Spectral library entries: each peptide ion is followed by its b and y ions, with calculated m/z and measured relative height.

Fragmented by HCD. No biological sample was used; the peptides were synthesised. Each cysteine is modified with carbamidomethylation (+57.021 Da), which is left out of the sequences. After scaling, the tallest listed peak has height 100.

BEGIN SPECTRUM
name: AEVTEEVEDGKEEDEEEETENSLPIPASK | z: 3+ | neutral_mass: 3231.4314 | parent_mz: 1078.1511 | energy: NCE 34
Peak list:
147.113/4 "y1"
201.087/22 "b2"
234.145/18 "y2"
300.155/6 "b3"
305.182/7 "y3"
401.203/4 "b4"
402.235/100 "y4"
515.319/3 "y5"
530.246/3 "b5"
612.372/35 "y6"
659.288/8 "b6"
725.456/6 "y7"
758.357/3 "b7"
812.488/4 "y8"
926.531/7 "y9"
1055.573/4 "y10"
1156.621/5 "y11"
1285.663/3 "y12"
1316.585/3 "b12"
1414.706/2 "y13"
1445.628/2 "b13"
1560.655/3 "b14"
1689.697/1 "b15"
END SPECTRUM

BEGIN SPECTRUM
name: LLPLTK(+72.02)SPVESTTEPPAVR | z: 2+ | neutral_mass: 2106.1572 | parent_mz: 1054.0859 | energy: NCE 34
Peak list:
175.119/28 "y1"
227.175/8 "b2"
324.228/8 "b3"
442.277/5 "y4"
538.360/2 "b5"
539.330/91 "y5"
668.373/5 "y6"
769.420/9 "y7"
870.468/7 "y8"
941.002/6 "y17²⁺"
957.500/24 "y9"
1086.543/15 "y10"
1185.611/7 "y11"
1282.664/100 "y12"
1369.696/62 "y13"
1569.812/22 "y14"
1670.859/16 "y15"
1880.996/5 "y17"
END SPECTRUM

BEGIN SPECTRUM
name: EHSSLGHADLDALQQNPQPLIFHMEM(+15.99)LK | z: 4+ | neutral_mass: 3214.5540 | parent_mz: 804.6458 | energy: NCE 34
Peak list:
147.113/22 "y1"
260.197/9 "y2"
267.109/50 "b2"
354.141/20 "b3"
374.672/5 "b7²⁺"
402.691/7 "y6²⁺"
407.232/5 "y3"
467.704/16 "b9²⁺"
476.225/3 "y7²⁺"
524.246/6 "b10²⁺"
532.767/6 "y8²⁺"
536.275/7 "y4"
581.760/48 "b11²⁺"
589.309/4 "y9²⁺"
611.278/4 "b6"
617.278/91 "b12²⁺"
637.835/37 "y10²⁺"
667.315/20 "y5"
673.820/27 "b13²⁺"
737.850/21 "b14²⁺"
748.337/5 "b7"
750.391/20 "y12²⁺"
801.879/11 "b15²⁺"
804.374/27 "y6"
804.736/10 "b22³⁺"
807.413/6 "y13²⁺"
819.374/8 "b8"
858.900/7 "b16²⁺"
934.401/10 "b9"
951.443/43 "y7"
1047.485/10 "b10"
1064.527/21 "y8"
1076.525/6 "b20²⁺"
1162.512/15 "b11"
1177.611/7 "y9"
1233.549/32 "b12"
1274.664/100 "y10"
1331.659/12 "y23²⁺"
1346.634/30 "b13"
1474.692/12 "b14"
1499.775/22 "y12"
END SPECTRUM

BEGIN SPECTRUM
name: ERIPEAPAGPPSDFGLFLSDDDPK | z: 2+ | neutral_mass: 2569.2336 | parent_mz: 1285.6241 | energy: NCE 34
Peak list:
147.113/13 "y1"
244.166/100 "y2"
286.151/5 "b2"
359.193/5 "y3"
399.235/4 "b3"
474.219/6 "y4"
589.246/3 "y5"
625.330/9 "b5"
676.278/8 "y6"
696.367/8 "b6"
732.859/1 "b14²⁺"
761.370/2 "b15²⁺"
789.362/5 "y7"
817.912/2 "b16²⁺"
864.457/6 "b8"
891.446/2 "b17²⁺"
921.479/9 "b9"
936.431/4 "y8"
1106.531/1 "b21²⁺"
1106.536/1 "y10"
1164.045/2 "b22²⁺"
1202.616/2 "b12"
1253.605/5 "y11"
1317.643/18 "b13"
1521.733/3 "b15"
1634.817/3 "b16"
1649.769/2 "y15"
1781.886/2 "b17"
END SPECTRUM

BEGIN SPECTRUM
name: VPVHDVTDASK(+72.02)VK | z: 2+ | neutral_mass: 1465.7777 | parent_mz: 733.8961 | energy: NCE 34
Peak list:
147.113/18 "y1"
197.128/33 "b2"
246.181/15 "y2"
296.197/5 "b3"
433.256/12 "b4"
446.297/8 "y3"
533.329/9 "y4"
548.283/19 "b5"
586.301/100 "y10²⁺"
604.366/25 "y5"
611.309/1 "b11²⁺"
635.836/8 "y11²⁺"
647.351/8 "b6"
684.362/53 "y12²⁺"
719.393/9 "y6"
748.399/2 "b7"
820.441/30 "y7"
863.426/8 "b8"
919.509/31 "y8"
934.463/10 "b9"
1021.495/10 "b10"
1034.536/58 "y9"
1171.595/41 "y10"
1221.611/10 "b11"
1270.664/23 "y11"
1320.679/5 "b12"
1367.717/4 "y12"
END SPECTRUM

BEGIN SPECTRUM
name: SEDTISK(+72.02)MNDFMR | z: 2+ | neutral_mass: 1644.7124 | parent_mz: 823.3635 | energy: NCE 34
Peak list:
175.119/20 "y1"
217.082/46 "b2"
306.159/5 "y2"
332.109/16 "b3"
433.157/26 "b4"
453.228/19 "y3"
546.241/2 "b5"
568.255/6 "y4"
633.273/1 "b6"
682.298/18 "y5"
813.338/32 "y6"
1013.454/20 "y7"
1100.486/100 "y8"
1213.570/20 "y9"
1314.618/8 "y10"
1429.645/7 "y11"
END SPECTRUM

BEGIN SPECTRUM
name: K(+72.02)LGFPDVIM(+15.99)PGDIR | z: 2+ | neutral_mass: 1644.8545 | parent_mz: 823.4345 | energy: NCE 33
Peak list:
175.119/70 "y1"
288.203/100 "y2"
314.207/17 "b2"
371.229/16 "b3"
409.215/20 "y7²⁺"
518.297/7 "b4"
615.350/44 "b5"
622.323/4 "b11²⁺"
704.340/11 "y6"
1031.519/4 "y9"
1128.572/6 "y10"
1186.618/36 "b10"
END SPECTRUM

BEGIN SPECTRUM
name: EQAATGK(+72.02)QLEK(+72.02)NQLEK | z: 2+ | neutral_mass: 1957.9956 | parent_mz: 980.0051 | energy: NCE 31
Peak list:
147.113/40 "y1"
258.108/95 "b2"
276.155/46 "y2"
329.146/78 "b3"
389.239/39 "y3"
400.183/18 "b4"
501.230/9 "b5"
517.298/24 "y4"
558.252/17 "b6"
631.341/82 "y5"
701.383/5 "y10²⁺"
729.894/10 "y11²⁺"
758.368/2 "b7"
780.417/16 "y12²⁺"
831.457/68 "y6"
842.431/1 "b14²⁺"
851.455/4 "y14²⁺"
886.427/1 "b8"
960.500/96 "y7"
1073.584/100 "y8"
1201.642/86 "y9"
1401.758/21 "y10"
1458.780/80 "y11"
1559.828/63 "y12"
1630.865/24 "y13"
1701.902/15 "y14"
END SPECTRUM

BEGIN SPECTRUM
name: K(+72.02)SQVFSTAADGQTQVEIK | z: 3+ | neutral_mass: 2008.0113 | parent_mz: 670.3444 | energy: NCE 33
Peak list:
147.113/100 "y1"
258.145/18 "b4²⁺"
260.197/39 "y2"
331.679/22 "b5²⁺"
375.195/10 "b6²⁺"
389.239/18 "y3"
416.214/30 "b3"
488.308/34 "y4"
515.282/90 "b4"
616.366/15 "y5"
662.351/32 "b5"
717.414/59 "y6"
749.383/11 "b6"
845.473/12 "y7"
850.430/11 "b7"
902.494/52 "y8"
921.468/47 "b8"
1017.521/63 "y9"
1088.558/47 "y10"
END SPECTRUM